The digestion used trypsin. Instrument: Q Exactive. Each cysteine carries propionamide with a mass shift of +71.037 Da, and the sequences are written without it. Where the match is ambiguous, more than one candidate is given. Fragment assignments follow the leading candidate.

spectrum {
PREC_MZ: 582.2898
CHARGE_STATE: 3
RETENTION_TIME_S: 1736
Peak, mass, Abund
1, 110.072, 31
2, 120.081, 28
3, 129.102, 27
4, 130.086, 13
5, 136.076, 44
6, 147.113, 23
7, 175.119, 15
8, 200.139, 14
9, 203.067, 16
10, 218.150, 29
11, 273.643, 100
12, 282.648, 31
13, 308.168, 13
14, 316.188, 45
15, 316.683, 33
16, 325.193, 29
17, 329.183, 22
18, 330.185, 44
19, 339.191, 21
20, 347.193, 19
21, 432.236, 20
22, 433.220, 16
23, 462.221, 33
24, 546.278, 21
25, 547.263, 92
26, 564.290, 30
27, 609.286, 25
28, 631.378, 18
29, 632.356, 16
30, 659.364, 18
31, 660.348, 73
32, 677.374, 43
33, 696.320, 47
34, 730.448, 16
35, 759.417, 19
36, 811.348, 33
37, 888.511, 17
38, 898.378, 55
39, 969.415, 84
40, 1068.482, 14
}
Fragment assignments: 147.113 [y1 +K]; 218.150 [y2 +A]; 347.193 [y3 +E]; 462.221 [y4 +D]; 609.286 [y5 +F]; 696.320 [y6 +S]; 811.348 [y7 +D]; 898.378 [y8 +S]; 969.415 [y9 +A]; 1068.482 [y10 +V]; 564.290 [b5]; 282.648 [b5^2]; 677.374 [b6 +L]; 339.191 [b6^2]; 129.102 [y1-H2O]; 130.086 [y1-NH3]; 200.139 [y2-H2O]; 329.183 [y3-H2O]; 432.236 [b4-H2O]; 433.220 [b4-NH3]; 546.278 [b5-H2O]; 547.263 [b5-NH3]; 273.643 [b5-H2O^2]; 659.364 [b6-H2O]; 660.348 [b6-NH3]; 330.185 [b6-H2O^2]; 759.417 [b7-NH3]; 203.067 [int(SD)]; 110.072 [Imm-H]; 120.081 [Imm-F]
Call: QALHNLVASDSFDEAK
Conf.: 99%
Chemical formula: C75H117N21O27
Cleavages seen: 11 of 15
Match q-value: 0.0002